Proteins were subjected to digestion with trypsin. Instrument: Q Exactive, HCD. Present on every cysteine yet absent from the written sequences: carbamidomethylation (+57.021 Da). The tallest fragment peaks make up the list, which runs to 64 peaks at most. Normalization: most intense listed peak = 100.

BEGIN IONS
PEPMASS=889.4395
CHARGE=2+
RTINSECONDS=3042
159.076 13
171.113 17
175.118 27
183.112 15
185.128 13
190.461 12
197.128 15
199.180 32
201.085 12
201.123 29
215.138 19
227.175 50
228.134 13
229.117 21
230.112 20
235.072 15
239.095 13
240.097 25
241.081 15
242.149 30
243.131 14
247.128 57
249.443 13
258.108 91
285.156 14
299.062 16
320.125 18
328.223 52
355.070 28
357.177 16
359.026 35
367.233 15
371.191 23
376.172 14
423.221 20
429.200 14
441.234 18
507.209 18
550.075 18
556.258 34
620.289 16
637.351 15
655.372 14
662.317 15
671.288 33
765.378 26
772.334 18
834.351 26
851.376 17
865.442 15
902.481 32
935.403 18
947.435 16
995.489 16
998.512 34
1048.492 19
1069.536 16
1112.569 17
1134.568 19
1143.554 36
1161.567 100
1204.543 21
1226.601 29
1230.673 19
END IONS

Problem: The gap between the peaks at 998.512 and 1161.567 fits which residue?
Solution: A difference of 163.055 is observed; it matches tyrosine (Y), residue mass 163.063.

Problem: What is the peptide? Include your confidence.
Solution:
- ILTPTEIDDYLQEVE (very strong, 99%)

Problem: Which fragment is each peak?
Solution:
m/z 1161.567: b(10)
m/z 247.128: y(2)
m/z 328.223: b(3)
m/z 227.175: b(2)
m/z 1143.554: b(10)-H2O
m/z 998.512: b(9)
m/z 556.258: PTEID internal
m/z 671.288: PTEIDD internal
m/z 199.180: a(2)
m/z 371.191: LQE internal
m/z 229.117: y(2)-H2O
m/z 441.234: PTEI internal
m/z 507.209: IDDY internal
m/z 357.177: QEV internal
m/z 637.351: b(6)-H2O
m/z 376.172: y(3)
m/z 655.372: b(6)
m/z 429.200: TPTE internal

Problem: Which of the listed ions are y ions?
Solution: y2 and y3.